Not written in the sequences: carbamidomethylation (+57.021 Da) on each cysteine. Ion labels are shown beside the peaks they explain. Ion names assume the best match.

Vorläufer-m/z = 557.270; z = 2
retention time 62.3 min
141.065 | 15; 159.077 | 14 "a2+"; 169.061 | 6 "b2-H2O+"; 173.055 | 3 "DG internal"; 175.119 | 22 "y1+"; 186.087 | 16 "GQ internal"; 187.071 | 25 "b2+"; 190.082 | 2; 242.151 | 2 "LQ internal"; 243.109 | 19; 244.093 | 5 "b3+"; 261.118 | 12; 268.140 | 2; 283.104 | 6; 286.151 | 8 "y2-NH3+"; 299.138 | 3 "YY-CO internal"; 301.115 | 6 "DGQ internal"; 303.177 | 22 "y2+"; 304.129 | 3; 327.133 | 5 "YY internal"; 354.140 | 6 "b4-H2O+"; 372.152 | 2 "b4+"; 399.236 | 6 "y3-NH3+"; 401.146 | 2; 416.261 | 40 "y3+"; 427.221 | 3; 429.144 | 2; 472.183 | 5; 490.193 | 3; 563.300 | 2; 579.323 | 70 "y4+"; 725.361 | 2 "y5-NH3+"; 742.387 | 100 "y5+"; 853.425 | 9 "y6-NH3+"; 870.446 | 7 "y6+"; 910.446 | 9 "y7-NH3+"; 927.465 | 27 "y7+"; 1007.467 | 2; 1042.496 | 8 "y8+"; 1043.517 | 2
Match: ADGQYYLQR - confident
Mods: none
Backbone bonds with an ion: 8 of 8
Observed mass: 1112.525 Da
Residues whose order the peaks leave open: none

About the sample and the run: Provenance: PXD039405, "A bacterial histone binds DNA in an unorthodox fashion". The sample: organism: Bdellovibrio bacteriovorus; material: cells; extract: whole cell extract; method: Q Exactive, HCD, 120 min gradient. The digestion used trypsin. Tandem mass spectra were obtained by HCD.